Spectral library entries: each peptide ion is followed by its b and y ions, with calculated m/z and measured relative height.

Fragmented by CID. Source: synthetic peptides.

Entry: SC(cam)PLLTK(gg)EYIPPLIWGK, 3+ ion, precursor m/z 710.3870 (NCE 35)
248.070, 40 b2
357.221, 10 y6++
390.214, 10 y3
405.747, 240 y7++
458.207, 20 b4
462.289, 10 y8++
503.298, 10 y4
571.291, 60 b5
603.795, 30 b9++
616.382, 10 y5
660.337, 130 b10++
672.339, 50 b6
713.434, 20 y6
729.411, 10 y11++
779.935, 20 y12++
810.487, 390 y7
836.477, 10 y13++
870.474, 10 b14++
893.019, 20 y14++
914.476, 10 b7
923.571, 30 y8
941.545, 999 y15++
992.024, 30 b16++
1086.635, 10 y9
1206.582, 10 b9
1319.666, 50 b10

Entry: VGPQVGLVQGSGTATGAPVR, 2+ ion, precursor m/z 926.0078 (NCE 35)
371.240, 330 y3
382.208, 90 b4
442.277, 60 y4
481.277, 150 b5
499.299, 160 y5
538.298, 40 b6
551.286, 20 y12++
600.346, 270 y6
600.820, 80 y13++
651.382, 210 b7
657.362, 10 y14++
671.383, 130 y7
735.407, 30 y16++
750.451, 370 b8
772.431, 80 y8
829.453, 260 y9
847.963, 999 y18++
876.474, 50 y19++
878.509, 310 b9
916.485, 290 y10
935.531, 20 b10
973.506, 709 y11
1022.563, 80 b11
1079.584, 40 b12
1101.565, 839 y12
1180.632, 70 b13
1200.633, 519 y13
1251.669, 110 b14
1313.717, 130 y14
1352.717, 110 b15
1370.739, 699 y15
1409.738, 30 b16
1469.807, 110 y16
1480.775, 320 b17
1676.897, 70 b19

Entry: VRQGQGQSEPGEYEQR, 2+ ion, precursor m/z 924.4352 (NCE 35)
303.178, 180 y2
569.315, 40 b5
595.283, 300 y4
611.770, 10 y10++
626.337, 10 b6
627.297, 10 b12++
704.310, 10 y12++
708.829, 30 b13++
724.326, 10 y5
754.395, 50 b7
773.350, 20 b14++
796.850, 20 y14++
837.379, 30 b15++
841.427, 50 b8
874.901, 70 y15++
878.400, 999 y7
970.470, 859 b9
1007.443, 70 y8
1094.475, 110 y9
1124.544, 40 b11
1222.533, 10 y10
1253.587, 410 b12
1279.555, 120 y11
1407.614, 20 y12
1416.650, 50 b13
1464.635, 70 y13
1545.693, 300 b14
1592.694, 80 y14
1673.751, 70 b15

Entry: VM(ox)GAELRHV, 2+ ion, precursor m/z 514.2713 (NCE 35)
247.111, 95 b2
255.145, 54 y2
304.133, 40 b3
375.170, 40 b4
391.219, 54 y7++
411.246, 81 y3
455.732, 297 b8++
464.737, 999 y8++
504.212, 162 b5
524.330, 135 y4
653.373, 122 y5
724.410, 40 y6
773.397, 81 b7
781.432, 580 y7
910.456, 27 b8

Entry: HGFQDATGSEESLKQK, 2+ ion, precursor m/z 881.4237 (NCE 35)
275.171, 95 y2
342.156, 119 b3
403.266, 95 y3
451.194, 95 b9++
470.215, 214 b4
474.753, 24 y8++
503.264, 48 y9++
516.350, 95 y4
553.788, 24 y10++
580.236, 71 b11++
585.242, 738 b5
589.307, 71 y11++
603.382, 357 y5
623.752, 48 b12++
646.820, 71 y12++
656.279, 285 b6
710.849, 48 y13++
732.425, 238 y6
744.342, 95 b14++
757.326, 262 b7
784.384, 571 y14++
808.371, 975 b15++
812.894, 999 y15++
814.348, 143 b8
861.468, 119 y7
901.380, 95 b9
948.500, 166 y8
1005.521, 452 y9
1030.422, 214 b10
1106.569, 333 y10
1159.465, 452 b11
1177.606, 833 y11
1246.497, 166 b12
1292.633, 285 y12
1359.581, 452 b13
1420.691, 143 y13
1487.676, 571 b14
1567.760, 262 y14
1615.735, 95 b15
1624.781, 95 y15